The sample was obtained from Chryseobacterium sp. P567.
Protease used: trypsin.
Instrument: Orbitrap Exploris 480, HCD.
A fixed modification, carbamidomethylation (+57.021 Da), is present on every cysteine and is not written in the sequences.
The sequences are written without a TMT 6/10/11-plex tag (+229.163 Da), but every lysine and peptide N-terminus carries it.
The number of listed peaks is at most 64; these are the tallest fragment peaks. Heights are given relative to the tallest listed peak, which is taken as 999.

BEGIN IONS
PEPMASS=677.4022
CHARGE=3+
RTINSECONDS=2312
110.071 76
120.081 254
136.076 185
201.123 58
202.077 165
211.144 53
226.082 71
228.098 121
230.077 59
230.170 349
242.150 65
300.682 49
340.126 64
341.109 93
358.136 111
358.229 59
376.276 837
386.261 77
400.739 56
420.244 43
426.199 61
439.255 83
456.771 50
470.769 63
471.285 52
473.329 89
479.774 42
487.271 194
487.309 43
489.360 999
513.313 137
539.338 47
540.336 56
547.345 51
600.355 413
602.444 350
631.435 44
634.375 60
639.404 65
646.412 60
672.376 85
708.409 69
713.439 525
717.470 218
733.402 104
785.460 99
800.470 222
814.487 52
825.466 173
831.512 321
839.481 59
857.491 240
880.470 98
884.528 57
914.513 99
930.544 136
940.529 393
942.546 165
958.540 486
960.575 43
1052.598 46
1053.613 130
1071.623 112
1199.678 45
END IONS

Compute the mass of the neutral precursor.
M = (m/z − 1.00728) × 3 = 2029.185 Da.

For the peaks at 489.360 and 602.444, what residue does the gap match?
Measured gap 113.084 versus residue mass 113.084: a match to leucine or isoleucine (L/I).

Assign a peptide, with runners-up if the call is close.
- QELLSGTIQNDILK (0.99)

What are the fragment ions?
* 201.123 = int. LS
* 230.077 = int. ND
* 230.170 = intact tag
* 242.150 = int. IQ
* 358.136 = int. QND
* 358.229 = b1+
* 376.276 = y1+
* 471.285 = y6-H2O++
* 487.271 = b2+
* 489.360 = y2+
* 600.355 = b3+
* 602.444 = y3+
* 713.439 = b4+
* 717.470 = y4+
* 800.470 = b5+
* 814.487 = y5-NH3+
* 831.512 = y5+
* 839.481 = b6-H2O+
* 857.491 = b6+
* 930.544 = a7+
* 940.529 = b7-H2O+
* 942.546 = y6-NH3+
* 958.540 = b7+
* 1053.613 = b8-H2O+
* 1071.623 = b8+
* 1199.678 = b9+
Likely co-fragmented peptide: GVPGVADINVFGGQDK (3+, m/z 677.71): b2+ 386.261, b4+ 540.336, b5+ 639.404, y5+ 733.402, b7+ 825.466, y6+ 880.470, b9+ 1052.598